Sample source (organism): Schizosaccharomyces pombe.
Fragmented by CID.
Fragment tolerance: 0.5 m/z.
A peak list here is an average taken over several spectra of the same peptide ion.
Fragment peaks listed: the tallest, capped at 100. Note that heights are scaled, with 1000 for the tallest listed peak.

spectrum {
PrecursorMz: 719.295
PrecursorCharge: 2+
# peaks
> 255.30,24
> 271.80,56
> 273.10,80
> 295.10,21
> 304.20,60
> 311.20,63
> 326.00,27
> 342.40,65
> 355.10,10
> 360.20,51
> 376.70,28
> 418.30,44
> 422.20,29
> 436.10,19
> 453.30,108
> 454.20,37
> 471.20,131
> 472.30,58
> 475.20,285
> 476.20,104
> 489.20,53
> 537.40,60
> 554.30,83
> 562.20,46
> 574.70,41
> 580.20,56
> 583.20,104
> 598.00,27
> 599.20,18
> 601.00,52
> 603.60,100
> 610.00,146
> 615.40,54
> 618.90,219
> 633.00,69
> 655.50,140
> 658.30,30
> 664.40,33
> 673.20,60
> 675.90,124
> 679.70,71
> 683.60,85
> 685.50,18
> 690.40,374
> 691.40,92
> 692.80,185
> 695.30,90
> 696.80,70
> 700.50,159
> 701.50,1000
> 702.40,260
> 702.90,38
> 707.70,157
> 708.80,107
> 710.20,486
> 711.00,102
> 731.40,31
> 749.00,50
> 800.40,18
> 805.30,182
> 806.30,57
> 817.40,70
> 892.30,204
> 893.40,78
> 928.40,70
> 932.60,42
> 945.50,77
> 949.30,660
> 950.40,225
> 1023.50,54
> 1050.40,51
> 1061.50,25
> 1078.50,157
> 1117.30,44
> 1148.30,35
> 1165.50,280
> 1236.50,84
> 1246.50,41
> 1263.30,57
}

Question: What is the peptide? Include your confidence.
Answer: SNASEGSDSQGNER, very high

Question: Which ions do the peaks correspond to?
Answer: 949.30 y9 | 710.20 parent-H2O^2 | 690.40 y6 | 475.20 y4 | 1165.50 y11 | 950.40 y9 iso1 | 618.90 y12^2 | 892.30 y8 | 805.30 y7 | 1078.50 y10 | 610.00 y12-H2O^2 | 471.20 b5-H2O | 675.90 y13^2 | 476.20 y4 iso1 | 583.20 y11^2 | 691.40 y6 iso1 | 1236.50 y12 | 273.10 b3 | 893.40 y8 iso1 | 945.50 b10-H2O | 817.40 b9-H2O | 304.20 y2 | 673.20 y6-NH3 | 1263.30 b13 | 806.30 y7 iso1 | 489.20 b5 | 360.20 b4 | 1117.30 b12-NH3 | 418.30 y3 | 1246.50 b13-NH3 | 1061.50 y10-NH3

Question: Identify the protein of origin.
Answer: rRNA biogenesis protein rrp5 (rrp5, O74835), residues 9 to 22.